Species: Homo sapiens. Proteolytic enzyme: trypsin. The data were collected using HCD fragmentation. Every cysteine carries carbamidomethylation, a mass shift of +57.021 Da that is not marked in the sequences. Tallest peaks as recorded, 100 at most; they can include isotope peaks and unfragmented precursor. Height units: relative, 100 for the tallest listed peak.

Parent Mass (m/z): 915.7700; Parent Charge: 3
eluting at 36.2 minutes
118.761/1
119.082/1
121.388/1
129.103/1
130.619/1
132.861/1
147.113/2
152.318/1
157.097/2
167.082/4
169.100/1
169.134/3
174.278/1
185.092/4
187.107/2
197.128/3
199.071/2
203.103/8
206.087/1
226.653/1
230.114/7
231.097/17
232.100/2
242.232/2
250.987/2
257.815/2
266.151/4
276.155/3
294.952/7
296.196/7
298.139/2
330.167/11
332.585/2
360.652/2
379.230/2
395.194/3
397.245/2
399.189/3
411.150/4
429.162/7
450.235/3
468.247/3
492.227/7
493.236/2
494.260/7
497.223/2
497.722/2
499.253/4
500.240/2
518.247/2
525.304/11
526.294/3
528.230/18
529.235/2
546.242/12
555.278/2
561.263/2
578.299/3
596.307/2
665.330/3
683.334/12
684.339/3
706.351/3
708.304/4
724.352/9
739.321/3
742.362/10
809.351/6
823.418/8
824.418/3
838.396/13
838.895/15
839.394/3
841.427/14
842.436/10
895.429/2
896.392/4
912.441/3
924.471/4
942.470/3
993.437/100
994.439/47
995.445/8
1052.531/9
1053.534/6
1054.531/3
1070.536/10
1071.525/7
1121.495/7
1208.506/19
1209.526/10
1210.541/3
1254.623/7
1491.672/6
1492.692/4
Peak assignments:
y1 +K: 147.113
y2 +E: 276.155
y3++ +E: 203.103
y4 +S: 492.227
y6 +SQ[Deamidated]: 708.304
y7 +T: 809.351
y8 +S: 896.392
y9 +P: 993.437
y9++: 497.223
y10 +Q: 1121.495
y14: 1491.672
y16++ +PS: 838.396
b2 +TE: 231.097
b3 +V: 330.167
b5 +SE: 546.242
b7 +PV: 742.362
b8 +V: 841.427
b9 +T: 942.470
b10 +Q: 1070.536
b12 +PS: 1254.623
y1-H2O: 129.103
b4-H2O: 399.189
b5-H2O: 528.230
b7-H2O: 724.352
b8-H2O: 823.418
b9-H2O: 924.471
b10-H2O: 1052.531
a5: 518.247
internal PS-CO: 157.097
internal PS-H2O: 167.082
internal PV-CO: 169.134
internal PS: 185.092
internal VS: 187.107
internal PV: 197.128
internal TQ: 230.114
internal PVV: 296.196
internal PVVT: 397.245
internal PSPSV: 468.247
internal PSVSQ: 499.253
internal PVVTQ: 525.304
internal PSPSVS: 555.278
internal PSVSQP: 596.307
b2 13C: 232.100
y9++ 13C: 497.722
b5-H2O 13C: 529.235
b8-H2O 13C: 824.418
y16++ 13C: 838.895
y16++ 13C2: 839.394
b8 13C: 842.436
y9 13C: 994.439
y9 13C2: 995.445
b10-H2O 13C: 1053.534
b10-H2O 13C2: 1054.531
Match: TEVSEPVVTQPSPSVSQPSTSQ[Deamidated]SEEK (prob. 0.99)
Mods: deamidation on Q22
Precursor mass error: +0.2 ppm
Backbone bonds with an ion: 17 of 25
Protein's organism: Homo sapiens
Precursor neutral mass: 2744.288 Da